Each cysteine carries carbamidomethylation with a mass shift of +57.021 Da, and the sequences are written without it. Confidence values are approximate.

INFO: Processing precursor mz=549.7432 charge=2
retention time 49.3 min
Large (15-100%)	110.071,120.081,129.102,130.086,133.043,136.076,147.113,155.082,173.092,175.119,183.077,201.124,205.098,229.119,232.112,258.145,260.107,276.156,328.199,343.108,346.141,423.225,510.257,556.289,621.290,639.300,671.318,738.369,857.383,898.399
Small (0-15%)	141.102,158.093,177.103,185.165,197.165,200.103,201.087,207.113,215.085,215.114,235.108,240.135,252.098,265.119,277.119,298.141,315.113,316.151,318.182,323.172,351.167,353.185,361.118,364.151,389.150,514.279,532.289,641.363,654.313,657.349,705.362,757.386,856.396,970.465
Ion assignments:
y1	147.113
y2	276.156
y3	423.225
y4	510.257
y5	639.300
y6	738.369
y7	898.399
b2	201.087
b3	361.118
y1-H2O	129.102
y1-NH3	130.086
y2-H2O	258.145
y5-H2O	621.290
b2-H2O	183.077
b3-H2O	343.108
a2	173.092
internal VE-CO	201.124
internal SF-CO	207.113
internal VE	229.119
internal CV-CO	232.112
internal SF	235.108
internal CV	260.107
internal FE	277.119
internal VES-H2O	298.141
internal VES	316.151
internal ESF-H2O	346.141
internal ESF	364.151
internal CVE	389.150
immonium F	120.081
immonium C(cam)	133.043
Candidate sequences:
#1 EACVESFEK, 99%
Elemental formula: C46H71N11O18S
Calculated monoisotopic mass: 1097.4699 Da
Precursor mass error: +1.7 ppm
Intensity explained: 68%
Cleavages seen: 7 of 8
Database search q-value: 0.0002
From protein: PF03932 family protein CutC (cutC, D5RD77)
Location: 4-12
Protein's organism: Fusobacterium nucleatum
Observed mass: 1097.472 Da
Residues the ladder does not order: E1-A2

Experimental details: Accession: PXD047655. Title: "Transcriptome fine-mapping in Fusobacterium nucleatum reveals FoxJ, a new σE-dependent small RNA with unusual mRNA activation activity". The sample was obtained from Fusobacterium nucleatum subsp. nucleatum ATCC 23726. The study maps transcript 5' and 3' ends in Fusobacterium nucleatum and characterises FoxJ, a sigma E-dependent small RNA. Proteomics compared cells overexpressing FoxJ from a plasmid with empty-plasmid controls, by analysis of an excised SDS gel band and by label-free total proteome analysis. Experimental condition: strain: ATCC 23726; material: cells; genome: NZ_CP028109.1. Cleavage enzyme: trypsin. The spectra come from Orbitrap Fusion, and fragmentation was by HCD.